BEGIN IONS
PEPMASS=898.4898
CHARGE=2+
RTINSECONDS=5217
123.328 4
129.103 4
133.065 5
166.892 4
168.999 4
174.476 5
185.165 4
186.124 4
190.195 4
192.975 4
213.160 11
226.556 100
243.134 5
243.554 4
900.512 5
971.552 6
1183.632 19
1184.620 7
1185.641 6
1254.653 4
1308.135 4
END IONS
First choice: LVLESAPDAPSVEDLLK, probability 90%
Molecular formula: C80H134N18O28 | Calculated monoisotopic mass: 1794.9615 Da | Precursor mass error: +2.0 ppm | Bonds covered: 5 of 16 | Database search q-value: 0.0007 | Order taken from the database: L1-V2, L3-S5, P7-D8, P10-K17
Labelled peaks:
y11 1183.632
b2 213.160
y9 971.552
y8 900.512
y12 1254.653
y1-H2O 129.103
a2 185.165

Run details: Sample origin: Fomitopsis pinicola. Proteins were digested with trypsin. The instrument was Orbitrap Exploris 480.